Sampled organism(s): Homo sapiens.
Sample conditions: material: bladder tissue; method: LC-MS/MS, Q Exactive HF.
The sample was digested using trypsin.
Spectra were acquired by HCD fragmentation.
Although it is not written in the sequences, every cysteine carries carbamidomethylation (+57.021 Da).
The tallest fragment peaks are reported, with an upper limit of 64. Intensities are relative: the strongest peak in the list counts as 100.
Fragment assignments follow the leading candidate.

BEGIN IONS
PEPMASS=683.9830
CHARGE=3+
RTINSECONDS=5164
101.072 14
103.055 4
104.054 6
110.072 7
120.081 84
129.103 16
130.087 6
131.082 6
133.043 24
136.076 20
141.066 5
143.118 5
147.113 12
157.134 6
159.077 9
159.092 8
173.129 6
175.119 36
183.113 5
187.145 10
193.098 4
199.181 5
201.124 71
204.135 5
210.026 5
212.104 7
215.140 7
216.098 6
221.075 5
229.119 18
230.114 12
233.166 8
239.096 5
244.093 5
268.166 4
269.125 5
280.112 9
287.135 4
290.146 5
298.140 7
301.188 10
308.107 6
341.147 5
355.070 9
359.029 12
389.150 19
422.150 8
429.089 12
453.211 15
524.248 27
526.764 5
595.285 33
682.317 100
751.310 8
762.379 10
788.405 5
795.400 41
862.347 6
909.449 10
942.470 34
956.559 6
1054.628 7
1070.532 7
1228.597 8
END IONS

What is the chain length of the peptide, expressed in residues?
18 amino acid residues.

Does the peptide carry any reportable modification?
No, none.

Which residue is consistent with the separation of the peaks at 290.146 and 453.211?
Taking the difference yields 163.065, in agreement with tyrosine (Y), residue mass 163.063.

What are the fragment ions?
101.072 imm. Q; 120.081 imm. F; 131.082 internal GT-CO; 133.043 imm. C(cam); 136.076 imm. Y; 141.066 internal GT-H2O; 159.077 internal GT; 175.119 y1; 201.124 a2; 212.104 internal TQ-H2O; 216.098 internal NT; 229.119 b2; 230.114 internal TQ; 269.125 internal NTA-H2O; 280.112 internal CF-CO; 287.135 internal NTA; 290.146 y2; 308.107 internal CF; 389.150 b3; 422.150 internal CFN; 453.211 y3; 524.248 y4; 526.764 y9-H2O^2; 595.285 y5; 682.317 y6; 751.310 b6; 795.400 y7; 862.347 b8-NH3; 942.470 y8; 1070.532 y9; 1228.597 y11

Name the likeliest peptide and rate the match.
#1 DICFNTAGTQFLSAAYDR: confident, 99%

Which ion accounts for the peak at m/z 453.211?
Peak m/z 453.211 -> y3: the last 3 residues (YDR), charge 1+.